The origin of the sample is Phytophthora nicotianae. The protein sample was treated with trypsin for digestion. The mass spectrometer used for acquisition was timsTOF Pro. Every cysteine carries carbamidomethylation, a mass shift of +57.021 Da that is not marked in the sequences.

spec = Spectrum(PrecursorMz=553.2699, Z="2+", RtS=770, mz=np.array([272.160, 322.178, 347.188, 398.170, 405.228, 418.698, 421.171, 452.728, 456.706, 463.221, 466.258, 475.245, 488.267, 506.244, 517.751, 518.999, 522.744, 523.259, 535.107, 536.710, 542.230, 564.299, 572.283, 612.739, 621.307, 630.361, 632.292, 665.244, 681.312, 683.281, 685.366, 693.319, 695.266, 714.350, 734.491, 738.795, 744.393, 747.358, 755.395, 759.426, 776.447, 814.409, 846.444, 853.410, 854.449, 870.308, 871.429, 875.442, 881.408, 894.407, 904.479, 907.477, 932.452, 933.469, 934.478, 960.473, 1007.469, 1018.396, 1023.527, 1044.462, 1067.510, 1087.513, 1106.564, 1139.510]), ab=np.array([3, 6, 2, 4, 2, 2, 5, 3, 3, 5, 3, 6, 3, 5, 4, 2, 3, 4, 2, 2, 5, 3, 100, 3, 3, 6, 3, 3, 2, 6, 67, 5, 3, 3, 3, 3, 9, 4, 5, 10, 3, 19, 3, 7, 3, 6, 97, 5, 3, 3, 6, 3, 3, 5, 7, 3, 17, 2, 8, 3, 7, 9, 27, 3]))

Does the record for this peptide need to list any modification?
No.

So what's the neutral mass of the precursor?
Subtract 1.00728 from the m/z and multiply the result by 2: 1104.525 Da.

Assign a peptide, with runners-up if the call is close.
AYGELPDNAR
ID confidence: secure, 99%

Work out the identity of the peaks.
572.283: y(5)+
685.366: y(6)+
814.409: y(7)+
871.429: y(8)+
517.751: y(9)++
421.171: b(4)+
398.170: PDNA internal
463.221: YGEL internal

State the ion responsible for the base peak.
You are looking at y(5)+ at m/z 572.283, which corresponds to the last 5 residues (PDNAR), charge 1+.

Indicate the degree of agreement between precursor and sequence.
With a calculated m/z of 553.2673, the error comes to +4.8 ppm.

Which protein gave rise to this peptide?
Eukaryotic translation initiation factor 4C (AM587_10004882, W2LRW7), residues 105 to 114; the same sequence is also encoded elsewhere (other genes: 1).